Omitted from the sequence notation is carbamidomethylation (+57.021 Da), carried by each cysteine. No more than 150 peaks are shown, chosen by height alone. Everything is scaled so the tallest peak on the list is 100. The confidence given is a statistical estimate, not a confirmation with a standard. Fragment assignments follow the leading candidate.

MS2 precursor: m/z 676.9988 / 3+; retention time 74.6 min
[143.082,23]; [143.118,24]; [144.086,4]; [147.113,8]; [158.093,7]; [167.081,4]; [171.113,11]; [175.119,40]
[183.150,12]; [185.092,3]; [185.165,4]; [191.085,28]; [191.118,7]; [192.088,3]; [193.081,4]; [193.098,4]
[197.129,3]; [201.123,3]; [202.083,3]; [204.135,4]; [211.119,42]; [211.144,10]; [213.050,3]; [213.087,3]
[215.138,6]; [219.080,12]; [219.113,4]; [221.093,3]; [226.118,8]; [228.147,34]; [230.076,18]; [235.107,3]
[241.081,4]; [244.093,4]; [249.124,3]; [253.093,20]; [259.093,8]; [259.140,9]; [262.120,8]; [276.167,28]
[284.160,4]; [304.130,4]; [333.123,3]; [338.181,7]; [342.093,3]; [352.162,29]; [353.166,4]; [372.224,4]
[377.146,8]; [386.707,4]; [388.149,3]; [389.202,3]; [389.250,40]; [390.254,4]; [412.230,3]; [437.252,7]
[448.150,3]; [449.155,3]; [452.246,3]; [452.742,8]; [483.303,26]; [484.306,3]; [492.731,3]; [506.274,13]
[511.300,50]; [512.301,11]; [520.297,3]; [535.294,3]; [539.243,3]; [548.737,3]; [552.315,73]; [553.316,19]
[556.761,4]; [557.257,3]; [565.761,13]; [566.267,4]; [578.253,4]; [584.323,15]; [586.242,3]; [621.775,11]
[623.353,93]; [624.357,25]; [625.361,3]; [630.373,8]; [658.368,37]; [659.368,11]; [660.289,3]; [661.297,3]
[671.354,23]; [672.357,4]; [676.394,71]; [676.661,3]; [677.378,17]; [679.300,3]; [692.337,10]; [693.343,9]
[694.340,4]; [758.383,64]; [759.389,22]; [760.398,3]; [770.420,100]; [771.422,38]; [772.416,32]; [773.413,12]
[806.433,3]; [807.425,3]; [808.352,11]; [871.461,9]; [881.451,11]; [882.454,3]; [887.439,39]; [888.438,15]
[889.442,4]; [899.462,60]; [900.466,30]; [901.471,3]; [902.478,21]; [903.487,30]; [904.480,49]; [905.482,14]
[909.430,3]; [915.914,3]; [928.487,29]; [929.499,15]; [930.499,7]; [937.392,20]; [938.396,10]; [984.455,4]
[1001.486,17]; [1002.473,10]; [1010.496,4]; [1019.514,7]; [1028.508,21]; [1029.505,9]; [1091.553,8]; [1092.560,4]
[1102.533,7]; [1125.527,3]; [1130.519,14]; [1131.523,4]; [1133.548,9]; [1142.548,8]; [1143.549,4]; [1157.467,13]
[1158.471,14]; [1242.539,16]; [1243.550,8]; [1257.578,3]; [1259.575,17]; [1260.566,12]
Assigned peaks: 175.119 -> y1 +R, 276.167 -> y2 +T, 389.250 -> y3 +L, 552.315 -> y4 +Y, 623.353 -> y5 +A, 770.420 -> y6 +F, 899.462 -> y7 +E, 1028.508 -> y8 +E, 1142.548 -> y9 +N, 1257.578 -> y10 +D, 228.147 -> b2 +AR, 412.230 -> b4 +PS, 511.300 -> b5 +V, 658.368 -> b6 +F, 386.707 -> b7²⁺ +N, 887.439 -> b8 +D, 1001.486 -> b9 +N, 1130.519 -> b10 +E, 565.761 -> b10²⁺, 1259.575 -> b11 +E, 158.093 -> y1-NH3, 259.140 -> y2-NH3, 372.224 -> y3-NH3, 535.294 -> y4-NH3, 881.451 -> y7-H2O, 1010.496 -> y8-H2O, 1125.527 -> y9-NH3, 211.119 -> b2-NH3, 984.455 -> b9-NH3, 492.731 -> b9-NH3²⁺, 556.761 -> b10-H2O²⁺, 1242.539 -> b11-NH3, 621.775 -> b11-NH3²⁺, 483.303 -> a5, 630.373 -> a6, 1102.533 -> a10, 167.081 -> internal PS-H2O, 185.092 -> internal PS, 191.118 -> internal FA-CO, 197.129 -> internal LT-H2O, 202.083 -> internal ND-CO, 215.138 -> internal LT, 219.113 -> internal FA, 230.076 -> internal ND, 235.107 -> internal AY, 241.081 -> internal EE-H2O, 244.093 -> internal NE, 259.093 -> internal EE, 262.120 -> internal FN, 284.160 -> internal PSV, 377.146 -> internal FND, 390.254 -> y3 M+1, 484.306 -> a5 M+1, 512.301 -> b5 M+1, 553.316 -> y4 M+1, 557.257 -> b10-H2O²⁺ M+1, 566.267 -> b10²⁺ M+1, 624.357 -> y5 M+1, 625.361 -> y5 M+2, 659.368 -> b6 M+1, 771.422 -> y6 M+1, 882.454 -> y7-H2O M+1, 888.438 -> b8 M+1, 889.442 -> b8 M+2, 900.466 -> y7 M+1, 901.471 -> y7 M+2, 1029.505 -> y8 M+1, 1131.523 -> b10 M+1, 1143.549 -> y9 M+1, 1243.550 -> b11-NH3 M+1
Call: ARPSVFNDNEEFAYLTR
Estimated confidence: 0.99
Calculated mass: 2027.9701 Da; Error: +2.2 ppm; Matched intensity: 56%; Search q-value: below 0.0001; Protein: DUF2927 domain-containing protein (Pden_2950, A1B690); Taxon: Paracoccus denitrificans

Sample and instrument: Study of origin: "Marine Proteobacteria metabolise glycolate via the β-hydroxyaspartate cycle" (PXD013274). Source species: Paracoccus denitrificans PD1222. Sample conditions: strain: PD1222; material: cells; time: mid-exponential phase; extract: SDS lysate, tryptic peptides (SP3). The proteins were cleaved with trypsin. For these measurements the instrument was Q Exactive.